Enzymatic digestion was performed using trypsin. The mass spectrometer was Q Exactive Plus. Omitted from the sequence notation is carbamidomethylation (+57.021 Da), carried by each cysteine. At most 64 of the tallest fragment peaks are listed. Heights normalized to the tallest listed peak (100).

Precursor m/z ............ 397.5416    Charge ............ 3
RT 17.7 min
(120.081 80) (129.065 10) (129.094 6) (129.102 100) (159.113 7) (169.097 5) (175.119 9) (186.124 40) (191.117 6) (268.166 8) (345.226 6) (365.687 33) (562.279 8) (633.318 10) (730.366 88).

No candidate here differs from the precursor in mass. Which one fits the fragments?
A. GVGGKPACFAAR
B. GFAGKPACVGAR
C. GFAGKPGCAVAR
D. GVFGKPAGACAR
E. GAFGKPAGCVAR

GAFGKPAGCVAR, labeled E.

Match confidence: near certain
Fragment annotation: 175.119 y1 +R | 345.226 y3 +VA | 562.279 y5 +GC | 633.318 y6 +A | 730.366 y7 +P | 365.687 y7^2 | 129.065 b2 +GA | 169.097 int PA | 186.124 int GK | 120.081 Imm-F